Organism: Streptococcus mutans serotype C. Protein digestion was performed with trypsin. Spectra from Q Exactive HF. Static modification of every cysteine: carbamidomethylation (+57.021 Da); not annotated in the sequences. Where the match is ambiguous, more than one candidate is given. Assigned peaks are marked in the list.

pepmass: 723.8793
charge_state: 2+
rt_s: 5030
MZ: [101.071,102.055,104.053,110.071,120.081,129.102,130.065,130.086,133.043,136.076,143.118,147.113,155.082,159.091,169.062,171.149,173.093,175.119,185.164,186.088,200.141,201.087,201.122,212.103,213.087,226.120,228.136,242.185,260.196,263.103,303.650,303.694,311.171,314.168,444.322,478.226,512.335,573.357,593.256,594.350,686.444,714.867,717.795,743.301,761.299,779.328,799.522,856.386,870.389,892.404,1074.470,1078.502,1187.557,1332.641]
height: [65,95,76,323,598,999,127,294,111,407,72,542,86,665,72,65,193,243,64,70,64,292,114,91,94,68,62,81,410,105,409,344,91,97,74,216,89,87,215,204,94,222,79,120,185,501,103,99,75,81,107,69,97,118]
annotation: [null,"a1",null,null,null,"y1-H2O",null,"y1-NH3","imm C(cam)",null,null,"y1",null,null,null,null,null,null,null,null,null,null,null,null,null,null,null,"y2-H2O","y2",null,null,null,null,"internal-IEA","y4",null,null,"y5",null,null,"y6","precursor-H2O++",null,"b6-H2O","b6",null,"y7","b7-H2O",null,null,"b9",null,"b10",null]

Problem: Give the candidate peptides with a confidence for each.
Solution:
1. EDCDKLIEAILK (confident)

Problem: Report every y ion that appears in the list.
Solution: y1, y2, y4, y5, y6 and y7.

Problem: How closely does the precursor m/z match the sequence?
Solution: Theoretical m/z = 723.8791, thus error = +0.3 ppm.

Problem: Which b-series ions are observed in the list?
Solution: b6, b9 and b10.

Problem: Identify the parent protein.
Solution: Cysteine desulfurase (IGS65_006575, A0AAX1K0X7), residues 389 to 400.